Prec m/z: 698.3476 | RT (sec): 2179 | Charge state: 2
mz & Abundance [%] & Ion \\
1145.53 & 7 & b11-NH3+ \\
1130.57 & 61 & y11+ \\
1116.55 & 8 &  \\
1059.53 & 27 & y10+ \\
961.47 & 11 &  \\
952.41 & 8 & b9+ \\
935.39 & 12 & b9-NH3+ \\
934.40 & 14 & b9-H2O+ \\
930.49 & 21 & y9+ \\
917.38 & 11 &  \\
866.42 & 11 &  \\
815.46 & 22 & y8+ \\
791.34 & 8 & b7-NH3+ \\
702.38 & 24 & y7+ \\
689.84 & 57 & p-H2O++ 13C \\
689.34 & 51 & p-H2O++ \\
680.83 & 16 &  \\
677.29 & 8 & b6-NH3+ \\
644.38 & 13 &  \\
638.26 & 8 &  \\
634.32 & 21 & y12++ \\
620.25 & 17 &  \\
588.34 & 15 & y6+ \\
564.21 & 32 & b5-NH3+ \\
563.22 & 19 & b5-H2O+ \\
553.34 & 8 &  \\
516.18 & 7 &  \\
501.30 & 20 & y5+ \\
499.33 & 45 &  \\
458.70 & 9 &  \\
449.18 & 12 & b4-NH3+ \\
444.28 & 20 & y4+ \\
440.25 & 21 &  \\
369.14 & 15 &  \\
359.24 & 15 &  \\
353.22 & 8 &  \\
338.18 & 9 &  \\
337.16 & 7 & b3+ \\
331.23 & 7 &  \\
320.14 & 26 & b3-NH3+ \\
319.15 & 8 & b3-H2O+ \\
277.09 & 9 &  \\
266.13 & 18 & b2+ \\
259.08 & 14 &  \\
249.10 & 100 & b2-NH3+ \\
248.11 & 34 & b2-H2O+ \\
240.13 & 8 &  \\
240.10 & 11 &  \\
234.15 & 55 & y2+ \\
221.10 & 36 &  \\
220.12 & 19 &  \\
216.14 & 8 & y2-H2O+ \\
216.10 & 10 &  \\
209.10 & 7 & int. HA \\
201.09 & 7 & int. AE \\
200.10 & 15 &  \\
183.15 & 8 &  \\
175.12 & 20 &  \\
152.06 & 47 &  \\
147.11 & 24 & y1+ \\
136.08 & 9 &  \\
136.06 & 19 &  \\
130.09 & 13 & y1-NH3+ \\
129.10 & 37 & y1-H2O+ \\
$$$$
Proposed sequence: QHAEDLNSGPLSK
Posterior probability: 99%
Alternatives: none in contention
PTMs: none | Bond coverage: 11 of 12 | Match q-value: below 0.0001 | From protein: Tyrosine-protein kinase Fes/Fps (FES, P07332) | Protein positions: 89-101 | Taxon: Homo sapiens

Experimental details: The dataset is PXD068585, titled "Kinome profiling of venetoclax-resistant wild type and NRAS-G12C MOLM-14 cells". Sample origin: Homo sapiens. Experimental condition: strain: MOLM-14; material: cells; genotype: NRAS G12C; extract: multiplexed kinase inhibitor bead enrichment. For digestion, trypsin was used. For these measurements the instrument was Q Exactive HF and fragmentation was done by HCD.